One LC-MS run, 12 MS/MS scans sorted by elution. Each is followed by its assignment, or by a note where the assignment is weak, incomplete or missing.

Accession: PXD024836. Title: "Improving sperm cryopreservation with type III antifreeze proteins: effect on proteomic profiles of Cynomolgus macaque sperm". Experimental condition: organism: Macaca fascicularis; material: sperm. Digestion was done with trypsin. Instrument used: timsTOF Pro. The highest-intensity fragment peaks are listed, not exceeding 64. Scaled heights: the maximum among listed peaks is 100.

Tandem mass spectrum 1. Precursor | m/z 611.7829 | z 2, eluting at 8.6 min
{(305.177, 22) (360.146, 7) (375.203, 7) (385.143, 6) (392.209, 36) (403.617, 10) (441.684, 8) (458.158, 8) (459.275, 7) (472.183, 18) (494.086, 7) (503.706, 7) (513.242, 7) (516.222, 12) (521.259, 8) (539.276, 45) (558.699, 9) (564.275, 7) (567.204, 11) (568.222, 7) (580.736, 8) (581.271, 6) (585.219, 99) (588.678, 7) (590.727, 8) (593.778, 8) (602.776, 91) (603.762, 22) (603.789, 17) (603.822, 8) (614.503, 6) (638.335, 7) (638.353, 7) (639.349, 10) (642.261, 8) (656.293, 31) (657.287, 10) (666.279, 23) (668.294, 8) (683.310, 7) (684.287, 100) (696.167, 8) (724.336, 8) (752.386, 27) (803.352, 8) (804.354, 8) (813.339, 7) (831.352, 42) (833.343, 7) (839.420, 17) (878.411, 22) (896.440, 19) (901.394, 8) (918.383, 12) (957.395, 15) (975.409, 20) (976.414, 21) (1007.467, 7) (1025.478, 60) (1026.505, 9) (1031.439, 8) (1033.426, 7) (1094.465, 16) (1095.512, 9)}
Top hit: QS[Dehydrated]EGSNVFSGTK 85%
Explained peaks: 305.177 -> y3, 392.209 -> y4, 513.242 -> y10++, 521.259 -> y5-H2O, 539.276 -> y5, 567.204 -> b6-H2O, 585.219 -> b6, 602.776 -> precursor-H2O++, 656.293 -> a7, 666.279 -> b7-H2O, 684.287 -> b7, 752.386 -> y7, 813.339 -> b8-H2O, 831.352 -> b8, 839.420 -> y8, 896.440 -> y9, 918.383 -> b9, 957.395 -> b10-H2O, 975.409 -> b10, 976.414 -> b10 13C, 1007.467 -> y10-H2O, 1025.478 -> y10

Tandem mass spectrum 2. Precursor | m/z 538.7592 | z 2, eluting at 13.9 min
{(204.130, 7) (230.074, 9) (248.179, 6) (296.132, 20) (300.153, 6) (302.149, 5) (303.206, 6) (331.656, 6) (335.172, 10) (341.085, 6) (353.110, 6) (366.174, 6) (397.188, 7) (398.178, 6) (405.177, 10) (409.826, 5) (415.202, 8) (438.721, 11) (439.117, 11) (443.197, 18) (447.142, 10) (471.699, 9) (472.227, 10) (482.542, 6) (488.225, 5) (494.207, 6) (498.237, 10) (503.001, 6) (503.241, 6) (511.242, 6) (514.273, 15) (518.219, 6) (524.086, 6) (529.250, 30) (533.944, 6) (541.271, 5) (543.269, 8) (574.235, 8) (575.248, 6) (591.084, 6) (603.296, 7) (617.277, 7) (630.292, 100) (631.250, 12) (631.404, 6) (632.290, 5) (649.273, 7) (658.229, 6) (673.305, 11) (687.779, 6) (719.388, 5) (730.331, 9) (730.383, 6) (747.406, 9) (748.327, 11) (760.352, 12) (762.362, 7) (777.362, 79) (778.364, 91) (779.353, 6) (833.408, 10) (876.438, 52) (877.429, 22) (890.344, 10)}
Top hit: AEVFTGHMGK 99%
Explained peaks: 204.130 -> y2, 296.132 -> int. TGH, 300.153 -> b3, 335.172 -> y3, 438.721 -> y8++, 443.197 -> int. FTGH, 472.227 -> y4, 503.241 -> y9++, 529.250 -> y5, 630.292 -> y6, 777.362 -> y7, 876.438 -> y8

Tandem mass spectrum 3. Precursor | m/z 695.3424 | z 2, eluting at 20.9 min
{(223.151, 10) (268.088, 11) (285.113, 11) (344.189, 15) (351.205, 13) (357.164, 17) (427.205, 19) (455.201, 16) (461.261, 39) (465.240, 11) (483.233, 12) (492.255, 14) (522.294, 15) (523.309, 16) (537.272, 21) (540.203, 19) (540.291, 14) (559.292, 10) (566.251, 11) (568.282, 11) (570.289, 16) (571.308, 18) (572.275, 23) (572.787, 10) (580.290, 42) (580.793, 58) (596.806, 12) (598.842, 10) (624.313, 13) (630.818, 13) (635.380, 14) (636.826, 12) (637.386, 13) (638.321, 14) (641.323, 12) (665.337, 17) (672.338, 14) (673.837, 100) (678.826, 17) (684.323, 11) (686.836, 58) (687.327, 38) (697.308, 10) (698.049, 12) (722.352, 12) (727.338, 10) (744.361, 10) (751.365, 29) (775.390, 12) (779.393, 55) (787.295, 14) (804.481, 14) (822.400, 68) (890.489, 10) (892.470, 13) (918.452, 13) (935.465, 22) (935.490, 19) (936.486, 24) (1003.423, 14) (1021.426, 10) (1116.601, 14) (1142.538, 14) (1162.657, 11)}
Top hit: MVSHLAEEFK[Carbamyl]R 40%
Explained peaks: 427.205 -> a4, 455.201 -> b4, 540.291 -> a5, 568.282 -> b5, 580.290 -> y9++, 580.793 -> y9++ 13C, 686.836 -> precursor-NH3++, 751.365 -> y5, 822.400 -> y6, 918.452 -> y7-NH3, 935.490 -> y7, 1142.538 -> y9-NH3

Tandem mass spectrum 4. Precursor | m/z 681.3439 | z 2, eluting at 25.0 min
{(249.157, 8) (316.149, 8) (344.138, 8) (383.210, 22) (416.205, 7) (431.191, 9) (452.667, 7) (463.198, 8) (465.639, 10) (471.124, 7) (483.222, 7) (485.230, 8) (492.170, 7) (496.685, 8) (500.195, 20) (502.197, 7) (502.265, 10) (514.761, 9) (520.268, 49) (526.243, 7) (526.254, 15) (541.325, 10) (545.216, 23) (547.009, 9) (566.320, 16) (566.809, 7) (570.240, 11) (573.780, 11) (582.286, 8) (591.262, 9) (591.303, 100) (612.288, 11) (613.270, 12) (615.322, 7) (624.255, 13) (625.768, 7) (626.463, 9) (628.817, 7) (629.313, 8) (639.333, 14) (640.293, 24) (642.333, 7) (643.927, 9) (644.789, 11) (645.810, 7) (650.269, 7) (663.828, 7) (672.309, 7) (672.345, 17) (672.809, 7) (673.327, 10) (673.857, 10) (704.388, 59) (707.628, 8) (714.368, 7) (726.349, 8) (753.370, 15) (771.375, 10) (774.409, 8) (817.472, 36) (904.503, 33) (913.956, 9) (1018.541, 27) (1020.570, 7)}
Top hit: DDLNSLIAHAHR 99%
Explained peaks: 316.149 -> a3, 344.138 -> b3, 383.210 -> y3, 520.268 -> y4, 545.216 -> b5, 566.320 -> y10++, 591.303 -> y5, 615.322 -> y11-NH3++, 640.293 -> b6-H2O, 672.345 -> precursor-H2O++, 704.388 -> y6, 753.370 -> b7-H2O, 771.375 -> b7, 817.472 -> y7, 904.503 -> y8, 1018.541 -> y9

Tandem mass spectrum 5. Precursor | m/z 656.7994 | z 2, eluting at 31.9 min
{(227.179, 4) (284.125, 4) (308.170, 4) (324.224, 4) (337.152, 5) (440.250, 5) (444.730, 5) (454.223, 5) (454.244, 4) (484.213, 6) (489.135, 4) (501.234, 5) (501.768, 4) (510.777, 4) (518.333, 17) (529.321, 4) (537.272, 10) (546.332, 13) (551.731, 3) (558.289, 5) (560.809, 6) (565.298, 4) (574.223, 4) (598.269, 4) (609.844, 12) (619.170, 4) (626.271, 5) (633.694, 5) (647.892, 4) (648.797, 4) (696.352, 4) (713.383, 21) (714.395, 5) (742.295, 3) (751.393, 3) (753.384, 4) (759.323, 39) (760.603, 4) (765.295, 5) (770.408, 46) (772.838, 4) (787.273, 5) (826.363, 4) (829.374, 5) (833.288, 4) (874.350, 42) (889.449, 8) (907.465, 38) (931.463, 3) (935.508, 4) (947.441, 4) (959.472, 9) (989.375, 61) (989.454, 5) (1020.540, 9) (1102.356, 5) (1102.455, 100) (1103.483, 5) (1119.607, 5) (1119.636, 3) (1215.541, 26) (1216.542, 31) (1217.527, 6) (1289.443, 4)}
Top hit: PLLDDEEYYR 99%
Explained peaks: 324.224 -> b3, 484.213 -> y3-NH3, 501.234 -> y3, 551.731 -> y8++, 742.295 -> y5-NH3, 759.323 -> y5, 874.350 -> y6, 989.375 -> y7, 1102.455 -> y8, 1215.541 -> y9, 1216.542 -> y9 13C

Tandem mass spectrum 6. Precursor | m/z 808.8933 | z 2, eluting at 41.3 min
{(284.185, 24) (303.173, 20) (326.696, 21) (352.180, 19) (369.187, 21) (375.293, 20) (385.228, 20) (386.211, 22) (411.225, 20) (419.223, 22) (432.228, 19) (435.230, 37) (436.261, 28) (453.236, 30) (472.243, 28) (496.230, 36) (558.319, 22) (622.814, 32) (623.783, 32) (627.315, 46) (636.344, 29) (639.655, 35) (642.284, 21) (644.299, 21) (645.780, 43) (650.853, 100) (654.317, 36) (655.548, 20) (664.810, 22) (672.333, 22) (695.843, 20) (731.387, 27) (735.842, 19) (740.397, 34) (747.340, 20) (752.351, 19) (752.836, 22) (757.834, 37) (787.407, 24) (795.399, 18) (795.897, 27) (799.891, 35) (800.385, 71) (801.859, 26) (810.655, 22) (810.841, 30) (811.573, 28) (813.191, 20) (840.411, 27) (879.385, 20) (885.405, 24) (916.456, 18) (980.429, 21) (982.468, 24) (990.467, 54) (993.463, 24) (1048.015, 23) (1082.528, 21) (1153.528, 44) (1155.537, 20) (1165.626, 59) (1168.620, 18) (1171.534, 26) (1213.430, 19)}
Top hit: INVHYGGVQNLC[Carbamidomethyl]SR 70%
Explained peaks: 627.315 -> b5, 752.351 -> y13++, 799.891 -> precursor-H2O++, 800.385 -> precursor-NH3++, 990.467 -> y9, 1082.528 -> b10, 1153.528 -> y10

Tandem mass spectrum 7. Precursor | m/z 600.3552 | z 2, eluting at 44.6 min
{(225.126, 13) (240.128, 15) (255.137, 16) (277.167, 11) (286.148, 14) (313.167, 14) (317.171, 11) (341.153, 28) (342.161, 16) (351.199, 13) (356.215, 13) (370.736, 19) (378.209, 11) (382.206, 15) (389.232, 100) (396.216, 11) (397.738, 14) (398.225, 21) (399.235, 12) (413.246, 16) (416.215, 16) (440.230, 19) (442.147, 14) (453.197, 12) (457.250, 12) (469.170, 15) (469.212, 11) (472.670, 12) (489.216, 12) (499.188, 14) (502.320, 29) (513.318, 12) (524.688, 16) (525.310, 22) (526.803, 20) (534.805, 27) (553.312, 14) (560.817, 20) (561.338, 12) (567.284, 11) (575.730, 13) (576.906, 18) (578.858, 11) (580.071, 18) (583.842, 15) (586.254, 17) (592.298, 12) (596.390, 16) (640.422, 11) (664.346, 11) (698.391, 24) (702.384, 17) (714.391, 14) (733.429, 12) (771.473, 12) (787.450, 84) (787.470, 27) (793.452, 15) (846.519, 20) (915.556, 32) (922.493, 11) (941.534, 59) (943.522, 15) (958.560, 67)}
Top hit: IQK[Carbamyl]WVILEK 90%
Explained peaks: 225.126 -> b2-NH3, 356.215 -> int. ILE, 389.232 -> y3, 396.216 -> b3-NH3, 399.235 -> int. WVI, 413.246 -> b3, 457.250 -> int. K[Carbamyl]WV, 502.320 -> y4, 534.805 -> y8-H2O++, 698.391 -> b5, 787.470 -> y6, 793.452 -> b6-H2O, 941.534 -> y7-NH3, 958.560 -> y7

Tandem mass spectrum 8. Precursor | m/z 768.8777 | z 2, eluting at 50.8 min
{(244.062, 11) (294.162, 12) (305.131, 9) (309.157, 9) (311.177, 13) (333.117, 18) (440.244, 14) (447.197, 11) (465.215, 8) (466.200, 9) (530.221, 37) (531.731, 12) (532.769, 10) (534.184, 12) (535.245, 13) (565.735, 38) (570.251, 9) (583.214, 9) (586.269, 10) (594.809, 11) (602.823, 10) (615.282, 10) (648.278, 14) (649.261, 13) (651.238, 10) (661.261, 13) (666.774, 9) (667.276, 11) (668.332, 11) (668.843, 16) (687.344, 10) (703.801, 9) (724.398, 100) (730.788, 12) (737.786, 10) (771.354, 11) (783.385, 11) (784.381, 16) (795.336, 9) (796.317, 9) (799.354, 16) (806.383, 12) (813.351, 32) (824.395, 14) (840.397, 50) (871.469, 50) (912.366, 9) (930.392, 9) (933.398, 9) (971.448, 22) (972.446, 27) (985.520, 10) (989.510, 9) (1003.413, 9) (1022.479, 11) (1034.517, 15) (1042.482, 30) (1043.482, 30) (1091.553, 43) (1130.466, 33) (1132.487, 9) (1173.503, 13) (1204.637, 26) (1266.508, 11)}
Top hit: SNMLGYFPTTIHR 85%
Explained peaks: 294.162 -> y2-H2O, 333.117 -> b3, 465.215 -> int. MLGY, 602.823 -> y10++, 648.278 -> b6-H2O, 649.261 -> b6-NH3, 668.332 -> y11++, 724.398 -> y6, 795.336 -> b7-H2O, 796.317 -> b7-NH3, 813.351 -> b7, 871.469 -> y7, 1034.517 -> y8, 1091.553 -> y9, 1204.637 -> y10

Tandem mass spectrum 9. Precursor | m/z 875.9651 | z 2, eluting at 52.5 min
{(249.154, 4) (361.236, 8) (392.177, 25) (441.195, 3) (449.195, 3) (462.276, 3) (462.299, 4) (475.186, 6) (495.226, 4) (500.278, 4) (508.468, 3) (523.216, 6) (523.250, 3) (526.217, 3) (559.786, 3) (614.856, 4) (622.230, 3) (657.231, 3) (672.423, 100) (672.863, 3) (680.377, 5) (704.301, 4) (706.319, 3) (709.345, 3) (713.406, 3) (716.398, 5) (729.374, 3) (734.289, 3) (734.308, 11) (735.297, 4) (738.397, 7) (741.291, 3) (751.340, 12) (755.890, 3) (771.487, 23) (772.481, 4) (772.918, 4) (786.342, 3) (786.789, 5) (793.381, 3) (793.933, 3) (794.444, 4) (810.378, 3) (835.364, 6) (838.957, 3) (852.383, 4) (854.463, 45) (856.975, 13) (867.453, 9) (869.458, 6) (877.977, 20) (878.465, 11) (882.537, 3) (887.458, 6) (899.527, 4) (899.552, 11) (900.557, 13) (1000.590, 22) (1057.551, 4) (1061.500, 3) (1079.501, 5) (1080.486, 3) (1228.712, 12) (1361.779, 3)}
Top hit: YLDMGK[Carbamyl]TQVPLTTLK 90%
Explained peaks: 249.154 -> a2, 361.236 -> y3, 392.177 -> b3, 500.278 -> int. K[Carbamyl]TQV, 523.216 -> b4, 614.856 -> y11++, 672.423 -> y6, 680.377 -> y12++, 729.374 -> y13-NH3++, 734.308 -> b6-NH3, 751.340 -> b6, 771.487 -> y7, 794.444 -> y14++, 835.364 -> b7-NH3, 852.383 -> b7, 867.453 -> precursor-NH3++, 899.552 -> y8, 1000.590 -> y9, 1061.500 -> b9-H2O, 1079.501 -> b9, 1228.712 -> y11

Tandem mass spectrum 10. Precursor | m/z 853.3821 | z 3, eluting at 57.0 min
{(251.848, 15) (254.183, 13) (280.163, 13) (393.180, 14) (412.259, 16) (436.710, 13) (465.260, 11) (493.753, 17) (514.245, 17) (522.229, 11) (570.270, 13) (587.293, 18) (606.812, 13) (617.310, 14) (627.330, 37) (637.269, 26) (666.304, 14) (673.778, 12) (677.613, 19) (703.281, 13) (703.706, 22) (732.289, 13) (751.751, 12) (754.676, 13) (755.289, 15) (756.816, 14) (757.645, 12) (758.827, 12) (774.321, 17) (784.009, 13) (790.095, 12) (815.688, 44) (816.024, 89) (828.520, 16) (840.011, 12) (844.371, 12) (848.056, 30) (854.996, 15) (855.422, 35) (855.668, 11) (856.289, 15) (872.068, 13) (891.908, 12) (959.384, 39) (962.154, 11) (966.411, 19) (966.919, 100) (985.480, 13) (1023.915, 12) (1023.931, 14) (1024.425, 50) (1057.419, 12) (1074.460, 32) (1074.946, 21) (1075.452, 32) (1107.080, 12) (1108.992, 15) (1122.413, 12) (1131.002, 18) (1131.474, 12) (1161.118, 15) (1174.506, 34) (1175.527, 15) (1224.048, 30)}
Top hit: IPSITDPNFINNC[Carbamidomethyl]LDAHNEW[Dioxidation]R 85%
Explained peaks: 280.163 -> b3-H2O, 393.180 -> y2, 522.229 -> y3, 627.330 -> b6, 673.778 -> y10++, 844.371 -> y6, 959.384 -> y7, 966.411 -> y15++, 985.480 -> b9, 1023.931 -> y16++, 1074.460 -> y17++, 1131.002 -> y18++, 1174.506 -> y19++

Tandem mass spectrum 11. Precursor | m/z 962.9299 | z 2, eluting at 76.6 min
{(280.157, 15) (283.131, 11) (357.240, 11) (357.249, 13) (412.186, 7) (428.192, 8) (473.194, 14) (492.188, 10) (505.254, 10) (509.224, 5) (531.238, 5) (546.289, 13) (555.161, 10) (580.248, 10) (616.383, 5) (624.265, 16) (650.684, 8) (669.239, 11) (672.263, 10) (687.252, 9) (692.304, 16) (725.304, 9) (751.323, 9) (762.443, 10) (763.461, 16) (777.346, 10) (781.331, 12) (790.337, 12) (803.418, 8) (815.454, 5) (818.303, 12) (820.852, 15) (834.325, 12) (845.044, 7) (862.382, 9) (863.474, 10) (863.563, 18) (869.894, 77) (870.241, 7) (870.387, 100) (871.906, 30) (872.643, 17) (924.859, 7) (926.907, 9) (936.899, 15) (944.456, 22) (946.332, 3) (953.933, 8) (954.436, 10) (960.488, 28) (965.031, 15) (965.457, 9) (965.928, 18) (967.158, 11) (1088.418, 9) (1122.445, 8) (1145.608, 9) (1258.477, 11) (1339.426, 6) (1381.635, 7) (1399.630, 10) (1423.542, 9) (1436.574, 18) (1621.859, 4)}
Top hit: ANPWGC[Carbamidomethyl]FMGTWQMPLK with an M+1 precursor 85%
Explained peaks: 357.249 -> y3, 669.239 -> b6-NH3, 869.894 -> y14++, 926.907 -> y15++, 953.933 -> precursor-NH3++, 954.436 -> precursor-NH3++ 13C, 960.488 -> y8, 1122.445 -> b10, 1436.574 -> b12

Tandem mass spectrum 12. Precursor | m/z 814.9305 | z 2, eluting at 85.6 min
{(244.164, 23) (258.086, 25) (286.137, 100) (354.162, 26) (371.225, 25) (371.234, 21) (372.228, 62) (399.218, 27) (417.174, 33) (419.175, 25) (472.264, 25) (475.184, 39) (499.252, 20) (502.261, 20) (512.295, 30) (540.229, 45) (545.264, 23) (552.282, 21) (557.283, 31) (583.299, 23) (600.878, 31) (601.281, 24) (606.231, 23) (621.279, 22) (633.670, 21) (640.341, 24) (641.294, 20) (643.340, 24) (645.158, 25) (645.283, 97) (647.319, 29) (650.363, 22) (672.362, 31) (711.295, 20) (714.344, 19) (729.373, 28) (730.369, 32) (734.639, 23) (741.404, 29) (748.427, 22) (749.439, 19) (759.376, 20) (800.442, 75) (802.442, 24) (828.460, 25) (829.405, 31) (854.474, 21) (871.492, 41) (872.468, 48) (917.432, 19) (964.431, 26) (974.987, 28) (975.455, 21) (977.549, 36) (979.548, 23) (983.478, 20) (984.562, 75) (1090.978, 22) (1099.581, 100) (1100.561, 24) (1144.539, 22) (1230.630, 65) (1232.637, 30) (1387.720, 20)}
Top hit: GIDLMDLASDILQPK 90%
Explained peaks: 244.164 -> y2, 286.137 -> b3, 371.225 -> a4, 372.228 -> y3, 399.218 -> b4, 475.184 -> int. DLMD, 645.283 -> b6, 672.362 -> y12++, 800.442 -> y7, 829.405 -> b8, 871.492 -> y8, 984.562 -> y9, 1099.581 -> y10, 1144.539 -> b11, 1230.630 -> y11